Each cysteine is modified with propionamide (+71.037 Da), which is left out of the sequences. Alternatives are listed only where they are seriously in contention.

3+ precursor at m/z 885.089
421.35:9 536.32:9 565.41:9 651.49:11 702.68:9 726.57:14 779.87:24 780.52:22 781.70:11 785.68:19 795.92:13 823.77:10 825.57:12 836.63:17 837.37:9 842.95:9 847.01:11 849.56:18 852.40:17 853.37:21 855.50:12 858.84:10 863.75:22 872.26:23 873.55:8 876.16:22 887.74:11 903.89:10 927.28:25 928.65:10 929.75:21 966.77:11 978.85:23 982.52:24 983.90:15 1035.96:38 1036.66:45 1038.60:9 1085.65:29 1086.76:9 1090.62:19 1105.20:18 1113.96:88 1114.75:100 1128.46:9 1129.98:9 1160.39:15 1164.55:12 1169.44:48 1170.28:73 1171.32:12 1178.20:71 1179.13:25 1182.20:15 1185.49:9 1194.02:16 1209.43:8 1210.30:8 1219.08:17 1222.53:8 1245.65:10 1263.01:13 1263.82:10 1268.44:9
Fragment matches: [(421.35, "y3 +FVR"), (536.32, "y4 +D"), (927.28, "y7 +FED"), (1185.49, "y9 +EE"), (929.75, "y15++"), (978.85, "y16++ +V"), (1035.96, "y17++ +N"), (1085.65, "y18++ +V"), (1113.96, "y19++ +G"), (1178.20, "y20++ +Q"), (1263.01, "y22++ +GI"), (982.52, "b11")]
Putative peptide: GAGIQGVNVDAQTKEEEFEDDFVR (prob. 0.99)
Explained intensity: 28%
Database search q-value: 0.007
Source protein: Type 1 encapsulin shell protein (CPZ25_005460, A0A4P9C5Y2)
Location: 44-67
Organism: Eubacterium maltosivorans
Observed mass: 2652.245 Da
Residues whose order the peaks leave open: G1-A2, G3-I4, D10-A11, Q12-E15, F18-D20, F22-R24

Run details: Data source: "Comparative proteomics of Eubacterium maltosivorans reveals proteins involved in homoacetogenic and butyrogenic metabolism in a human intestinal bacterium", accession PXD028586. Material from Eubacterium maltosivorans was analysed. Conditions of this sample: material: cells; time: late exponential phase. The proteins underwent trypsin digestion. Spectra from LTQ Orbitrap, fragmentation method CID. Fragment m/z values are accurate only to about 0.5.